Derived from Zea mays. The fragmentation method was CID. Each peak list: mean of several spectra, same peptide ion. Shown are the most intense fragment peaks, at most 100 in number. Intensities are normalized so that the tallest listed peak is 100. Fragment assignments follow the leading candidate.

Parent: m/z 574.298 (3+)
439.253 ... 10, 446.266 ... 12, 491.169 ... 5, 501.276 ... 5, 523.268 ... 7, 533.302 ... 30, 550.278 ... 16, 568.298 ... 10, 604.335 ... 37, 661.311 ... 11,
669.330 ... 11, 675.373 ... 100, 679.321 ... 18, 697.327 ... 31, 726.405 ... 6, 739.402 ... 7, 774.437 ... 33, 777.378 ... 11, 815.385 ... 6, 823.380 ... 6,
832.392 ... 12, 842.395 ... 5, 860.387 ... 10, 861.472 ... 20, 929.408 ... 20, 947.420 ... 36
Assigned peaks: 446.266: y3 +LWK, 533.302: y4 +S, 604.335: y5 +A, 675.373: y6 +A, 774.437: y7 +V, 861.472: y8 +S, 439.253: b4, 568.298: b5 +E, 697.327: b6 +E, 860.387: b7 +Y, 947.420: b8 +S, 550.278: b5-H2O, 679.321: b6-H2O, 842.395: b7-H2O, 929.408: b8-H2O, 669.330: a6, 832.392: a7
Call: EPLVEEYSVAASLWK
P(correct): 99%
Other possibilities: none
Formula: C80H121N17O25 | Share of listed intensity explained: 87% | Stretches of unproven order: E1-V4, L13-K15